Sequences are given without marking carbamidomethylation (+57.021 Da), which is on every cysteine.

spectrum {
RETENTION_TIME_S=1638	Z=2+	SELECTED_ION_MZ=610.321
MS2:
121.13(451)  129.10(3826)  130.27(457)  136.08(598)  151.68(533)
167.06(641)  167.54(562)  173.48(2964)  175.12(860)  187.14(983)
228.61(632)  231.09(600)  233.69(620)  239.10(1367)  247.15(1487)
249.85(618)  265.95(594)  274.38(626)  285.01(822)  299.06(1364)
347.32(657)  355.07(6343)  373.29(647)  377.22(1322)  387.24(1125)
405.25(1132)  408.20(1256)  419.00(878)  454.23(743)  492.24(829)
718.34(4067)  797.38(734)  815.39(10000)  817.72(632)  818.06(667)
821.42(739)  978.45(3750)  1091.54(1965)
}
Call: KLYPPEDTTR
Match probability: 99%
PTMs: none; Calculated monoisotopic mass: 1218.6245 Da; Share of listed intensity explained: 48%; Backbone bonds with an ion: 7 of 9; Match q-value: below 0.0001; Taxon: Homo sapiens; Measured neutral mass: 1218.627 Da; Stretches of unproven order: P5-E6
Peak identities: 136.08 Imm-Y, 175.12 y1, 377.22 y3, 387.24 b3-H2O, 405.25 b3, 408.20 y7^2, 492.24 y4, 718.34 y6, 797.38 y7-H2O, 815.39 y7, 978.45 y8, 1091.54 y9

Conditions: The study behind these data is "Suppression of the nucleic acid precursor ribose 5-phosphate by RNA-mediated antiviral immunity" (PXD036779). Sample origin: Homo sapiens. Experimental condition: strain: HEK293 (PKR suppressed); material: cells; time: 48 h after transfection; extract: GFP-Trap pull-down, tryptic digest. For digestion, trypsin was used. Instrument: Orbitrap Fusion.